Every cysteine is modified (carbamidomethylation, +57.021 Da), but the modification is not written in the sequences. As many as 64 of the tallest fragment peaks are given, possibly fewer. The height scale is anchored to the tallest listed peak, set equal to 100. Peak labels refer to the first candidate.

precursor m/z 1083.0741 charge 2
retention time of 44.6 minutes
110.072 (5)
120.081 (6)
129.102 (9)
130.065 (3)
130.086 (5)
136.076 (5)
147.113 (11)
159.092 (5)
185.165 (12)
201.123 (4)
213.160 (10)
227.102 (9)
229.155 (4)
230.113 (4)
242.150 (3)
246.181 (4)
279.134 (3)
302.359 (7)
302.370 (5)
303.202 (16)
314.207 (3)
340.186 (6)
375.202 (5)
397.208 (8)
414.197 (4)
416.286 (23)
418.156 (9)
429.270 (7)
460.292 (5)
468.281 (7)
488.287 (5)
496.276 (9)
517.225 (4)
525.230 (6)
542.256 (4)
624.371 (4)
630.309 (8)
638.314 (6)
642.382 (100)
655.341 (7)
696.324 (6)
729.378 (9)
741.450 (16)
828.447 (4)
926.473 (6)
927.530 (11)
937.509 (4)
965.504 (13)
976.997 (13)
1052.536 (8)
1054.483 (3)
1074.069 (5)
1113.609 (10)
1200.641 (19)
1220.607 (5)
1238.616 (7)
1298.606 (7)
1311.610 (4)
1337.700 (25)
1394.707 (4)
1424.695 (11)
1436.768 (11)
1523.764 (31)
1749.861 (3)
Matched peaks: 147.113 [y1], 246.181 [y2], 303.202 [y3], 416.286 [y4], 642.382 [y6], 741.450 [y7], 927.530 [y8], 1113.609 [y9], 1200.641 [y10], 1337.700 [y11], 1436.768 [y12], 926.473 [y16^2], 976.997 [y17^2], 213.160 [b2], 314.207 [b3], 630.309 [b6], 729.378 [b7], 828.447 [b8], 965.504 [b9], 1052.536 [b10], 1238.616 [b11], 1424.695 [b12], 1523.764 [b13], 1749.861 [b15], 129.102 [y1-H2O], 130.086 [y1-NH3], 229.155 [y2-NH3], 624.371 [y6-H2O], 1220.607 [b11-H2O], 185.165 [a2], 937.509 [a9], 1074.069 [precursor-H2O^2], 201.123 [int VT], 227.102 [int PE], 340.186 [int PEL], 397.208 [int PELG], 418.156 [int TSND], 496.276 [int PELGV], 110.072 [imm(H)], 159.092 [imm(W)]
Candidate sequences:
#1 LVTSNDVVHSWWVPELGVK 0.99
Formula: C101H153N25O28 | Precursor error: +0.9 ppm | Cleavages seen: 14 of 18 | Measured neutral mass: 2164.134 Da | Residues whose order the peaks leave open: L1-V2, S4-D6, P14-E15

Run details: Sample source (organism): Legionella pneumophila. The digesting enzyme was trypsin. Instrument: Q Exactive (fragmentation by HCD).